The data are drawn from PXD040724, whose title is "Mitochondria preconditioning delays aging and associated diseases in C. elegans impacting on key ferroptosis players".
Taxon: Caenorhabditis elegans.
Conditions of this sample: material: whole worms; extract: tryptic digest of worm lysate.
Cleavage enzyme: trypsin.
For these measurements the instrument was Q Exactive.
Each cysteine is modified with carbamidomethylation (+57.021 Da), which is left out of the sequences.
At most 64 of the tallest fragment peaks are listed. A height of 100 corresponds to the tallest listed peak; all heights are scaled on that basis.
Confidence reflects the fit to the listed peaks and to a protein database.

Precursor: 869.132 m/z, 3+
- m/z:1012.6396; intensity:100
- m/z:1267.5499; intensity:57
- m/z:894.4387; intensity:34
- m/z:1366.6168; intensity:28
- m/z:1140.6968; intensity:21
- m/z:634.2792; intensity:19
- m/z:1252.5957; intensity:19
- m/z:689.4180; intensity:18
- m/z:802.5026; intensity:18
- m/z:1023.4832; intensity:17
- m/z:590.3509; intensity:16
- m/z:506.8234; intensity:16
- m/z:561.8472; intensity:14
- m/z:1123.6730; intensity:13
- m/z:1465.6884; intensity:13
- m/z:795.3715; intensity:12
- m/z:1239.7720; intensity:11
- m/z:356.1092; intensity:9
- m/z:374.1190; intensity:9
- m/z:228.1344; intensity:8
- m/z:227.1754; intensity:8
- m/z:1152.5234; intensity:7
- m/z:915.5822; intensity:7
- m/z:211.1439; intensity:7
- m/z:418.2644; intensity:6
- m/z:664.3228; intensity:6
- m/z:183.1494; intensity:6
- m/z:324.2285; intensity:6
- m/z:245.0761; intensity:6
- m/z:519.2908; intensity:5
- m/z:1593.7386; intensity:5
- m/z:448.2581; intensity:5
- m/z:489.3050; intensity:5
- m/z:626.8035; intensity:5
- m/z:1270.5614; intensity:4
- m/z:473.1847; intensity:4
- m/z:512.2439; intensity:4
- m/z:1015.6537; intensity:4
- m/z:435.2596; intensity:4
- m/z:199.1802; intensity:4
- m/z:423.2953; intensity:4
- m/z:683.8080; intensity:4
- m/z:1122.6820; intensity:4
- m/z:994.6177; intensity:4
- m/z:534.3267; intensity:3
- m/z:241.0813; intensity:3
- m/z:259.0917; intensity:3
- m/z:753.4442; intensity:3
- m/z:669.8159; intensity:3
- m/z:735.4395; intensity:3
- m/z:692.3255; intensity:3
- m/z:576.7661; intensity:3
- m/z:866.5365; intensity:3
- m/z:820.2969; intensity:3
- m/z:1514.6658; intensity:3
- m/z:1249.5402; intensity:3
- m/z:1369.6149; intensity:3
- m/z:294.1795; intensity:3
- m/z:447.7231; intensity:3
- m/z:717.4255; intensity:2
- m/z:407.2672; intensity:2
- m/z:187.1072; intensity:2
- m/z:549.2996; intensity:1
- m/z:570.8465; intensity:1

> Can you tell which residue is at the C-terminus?
That is lysine (K).

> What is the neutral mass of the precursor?
2604.374 Da; that is (m/z − 1.00728) times 3.

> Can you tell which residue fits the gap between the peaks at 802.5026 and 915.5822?
The residue matching the gap of 113.0796 is leucine or isoleucine (L/I), residue mass 113.0841.

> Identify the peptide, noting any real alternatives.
{"KGYVTDMVEEDVVQPLLVTASAIK": "very strong"}

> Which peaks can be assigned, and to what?
183.1494	int PL-CO
199.1802	int LL-CO
211.1439	int PL
227.1754	int LL
228.1344	int VQ
241.0813	int EE-H2O
245.0761	int ED
259.0917	int EE
324.2285	int PLL
356.1092	int EED-H2O
374.1190	int EED
418.2644	y4
423.2953	int PLLV
447.7231	b8^2
448.2581	b4
473.1847	int VEED
489.3050	y5
506.8234	y10^2
512.2439	b9^2
549.2996	b5
561.8472	y11-H2O^2
576.7661	b10^2
590.3509	y6
634.2792	b11^2
683.8080	b12^2
689.4180	y7
795.3715	b7
802.5026	y8
894.4387	b8
915.5822	y9
1012.6396	y10
1023.4832	b9
1122.6820	y11-H2O
1123.6730	y11-NH3
1140.6968	y11
1152.5234	b10
1239.7720	y12
1249.5402	b11-H2O
1267.5499	b11
1366.6168	b12
1465.6884	b13
1593.7386	b14

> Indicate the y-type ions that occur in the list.
y4, y5, y6, y7, y8, y9, y10, y11 and y12.